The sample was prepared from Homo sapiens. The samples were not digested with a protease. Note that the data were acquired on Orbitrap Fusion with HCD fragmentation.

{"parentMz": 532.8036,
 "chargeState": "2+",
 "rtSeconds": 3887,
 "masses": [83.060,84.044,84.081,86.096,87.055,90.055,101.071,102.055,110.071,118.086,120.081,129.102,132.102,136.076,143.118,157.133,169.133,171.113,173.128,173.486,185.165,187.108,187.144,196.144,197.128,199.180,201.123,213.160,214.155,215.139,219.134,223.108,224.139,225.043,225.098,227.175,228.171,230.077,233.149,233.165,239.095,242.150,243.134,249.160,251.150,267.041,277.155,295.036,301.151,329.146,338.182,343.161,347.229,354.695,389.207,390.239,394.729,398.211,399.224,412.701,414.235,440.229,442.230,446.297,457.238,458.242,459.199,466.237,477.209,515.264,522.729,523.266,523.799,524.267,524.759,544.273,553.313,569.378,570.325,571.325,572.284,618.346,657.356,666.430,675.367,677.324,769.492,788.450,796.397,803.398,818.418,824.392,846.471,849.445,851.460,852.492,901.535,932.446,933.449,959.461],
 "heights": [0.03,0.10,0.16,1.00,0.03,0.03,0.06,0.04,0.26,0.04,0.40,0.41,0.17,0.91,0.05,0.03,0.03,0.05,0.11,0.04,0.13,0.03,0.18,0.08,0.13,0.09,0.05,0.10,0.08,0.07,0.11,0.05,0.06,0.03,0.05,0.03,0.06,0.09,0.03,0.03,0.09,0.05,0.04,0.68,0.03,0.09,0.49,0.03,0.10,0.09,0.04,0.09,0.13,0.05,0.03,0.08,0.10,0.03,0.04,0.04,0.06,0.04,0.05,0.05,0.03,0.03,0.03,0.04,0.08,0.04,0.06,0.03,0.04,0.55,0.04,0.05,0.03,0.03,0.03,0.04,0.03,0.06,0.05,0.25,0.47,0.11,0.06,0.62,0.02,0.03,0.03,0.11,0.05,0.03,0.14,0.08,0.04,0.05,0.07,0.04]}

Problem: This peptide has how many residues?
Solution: The peptide has 10 residues.

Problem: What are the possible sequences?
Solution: YLIGGDVKSL
P(correct): 0.99
Not ruled out: none

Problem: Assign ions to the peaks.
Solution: 84.08 K-NH3 immonium; 86.10 L/I immonium; 132.10 y1; 136.08 Y immonium; 143.12 internal IG-CO; 171.11 internal IG; 199.18 internal LI-CO; 201.12 y2-H2O; 219.13 y2; 227.18 internal LI; 228.17 internal VK; 230.08 internal GGD; 249.16 a2; 277.16 b2; 329.15 internal GGDV; 343.16 internal IGGD; 347.23 y3; 390.24 b3; 394.73 y8^2; 446.30 y4; 523.80 precursor-H2O^2; 618.35 y6; 657.36 y7-H2O; 675.37 y7; 788.45 y8; 846.47 b8; 901.54 y9